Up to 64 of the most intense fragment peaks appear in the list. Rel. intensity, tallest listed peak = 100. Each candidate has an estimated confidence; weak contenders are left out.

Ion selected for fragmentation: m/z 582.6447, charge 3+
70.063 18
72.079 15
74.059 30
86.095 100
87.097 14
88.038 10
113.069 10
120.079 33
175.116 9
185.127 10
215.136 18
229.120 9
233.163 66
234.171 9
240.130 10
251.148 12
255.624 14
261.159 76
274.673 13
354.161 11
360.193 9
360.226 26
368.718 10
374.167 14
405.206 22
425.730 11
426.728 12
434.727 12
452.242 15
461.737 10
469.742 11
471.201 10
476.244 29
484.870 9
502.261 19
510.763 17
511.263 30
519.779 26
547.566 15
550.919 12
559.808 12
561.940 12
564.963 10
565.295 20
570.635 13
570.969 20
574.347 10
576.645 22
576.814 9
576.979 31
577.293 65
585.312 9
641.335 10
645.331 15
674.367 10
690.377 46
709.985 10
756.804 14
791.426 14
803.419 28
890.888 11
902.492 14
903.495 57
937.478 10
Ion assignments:
175.116: y1
405.206: y3
476.244: y4
577.293: y5
690.377: y6
791.426: y7
641.335: b5
434.727: b7++
585.312: b10++
374.167: b3-NH3
255.624: b4-H2O++
425.730: b7-H2O++
937.478: b8-H2O
469.742: b8-NH3++
519.779: b9-H2O++
576.814: b10-NH3++
576.645: prec-H2O+++
576.979: prec-NH3+++
72.079: V immonium
74.059: T immonium
86.095: L/I immonium
Rank 1: QYVHLLNSTLTATER - 99%
Mods: none
Precursor mass error: +0.8 ppm
Bonds covered: 8 of 14
Protein: serine--tRNA ligase (L484_001167, W9RWJ2)
Protein positions: 385-399
Observed mass: 1744.912 Da
Order not shown by the fragments: Q1-L5, L6-N7, T13-E14

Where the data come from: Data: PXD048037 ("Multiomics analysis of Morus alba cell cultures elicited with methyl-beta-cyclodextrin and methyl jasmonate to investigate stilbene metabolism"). The sample was obtained from Morus alba. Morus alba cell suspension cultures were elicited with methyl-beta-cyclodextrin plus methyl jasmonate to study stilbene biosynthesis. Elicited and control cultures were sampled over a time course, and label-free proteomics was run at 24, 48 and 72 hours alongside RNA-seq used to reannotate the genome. Sample details: material: suspension culture cells; extract: total protein, phenol extraction, tryptic digest; treatment: control (unelicited); time: 72 h. Enzymatic digestion was performed using trypsin. MS instrument: 6550 iFunnel Q-TOF LC/MS | fragmentation: CID.